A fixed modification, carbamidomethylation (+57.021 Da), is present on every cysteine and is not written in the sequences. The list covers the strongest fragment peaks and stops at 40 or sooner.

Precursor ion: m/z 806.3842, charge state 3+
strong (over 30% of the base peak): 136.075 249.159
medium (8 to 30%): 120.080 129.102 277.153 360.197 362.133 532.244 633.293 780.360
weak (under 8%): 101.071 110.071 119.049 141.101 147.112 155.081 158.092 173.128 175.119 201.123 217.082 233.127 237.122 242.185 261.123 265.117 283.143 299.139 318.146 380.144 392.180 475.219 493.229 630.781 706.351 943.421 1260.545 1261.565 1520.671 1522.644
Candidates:
1) YIDTYLKPYPGYYFTGDGAGR: 0.99
Elemental formula: C115H157N25O33
Calculated mass: 2416.1376 Da
Precursor mass error: -2.8 ppm
Explained intensity: 82%
Bonds covered: 12 of 20
Protein: Acetyl-coenzyme A synthetase (DASC09_024030, A0AAV5QJX0)
Location: 500-520
Measured neutral mass: 2416.131 Da
Stretches of unproven order: Y1-I2, Y5-K7, P8-Y9, P10-Y12, G18-G20
Marked peaks: y1 175.119, y4 360.197, y5 475.219, y6 532.244, y7 633.293, y8 780.360, y9 943.421, y12²⁺ 630.781, y14 1520.671, b2 277.153, b3 392.180, b4 493.229, y1-NH3 158.092, a2 249.159, internal-PG 155.081, internal-DT 217.082, internal-PY-CO 233.127, internal-TY-CO 237.122, internal-LK 242.185, internal-PY 261.123, internal-TY 265.117, internal-DTY-H2O 362.133, internal-DTY 380.144, F immonium 120.080, Y immonium 136.075

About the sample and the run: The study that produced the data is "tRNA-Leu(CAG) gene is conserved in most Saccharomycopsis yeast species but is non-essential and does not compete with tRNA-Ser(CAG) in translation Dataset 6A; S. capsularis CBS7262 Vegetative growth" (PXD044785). The analysed material came from Saccharomycopsis capsularis. The study asks whether the conserved tRNA-Leu(CAG) gene in Saccharomycopsis yeasts causes CUG codons to be translated as leucine, particularly during sporulation. This dataset profiles the proteome of vegetatively grown S. capsularis CBS7262. One sample was analysed as a fractionated digest and as a whole cell lysate, to check CUG codon translation by mass spectrometry. Sample details: strain: CBS7262; material: cells; time: vegetative growth, 3 days; medium: YPD agar. Digestion of the proteins employed trypsin. Mass spectrometer Q Exactive, fragmentation HCD.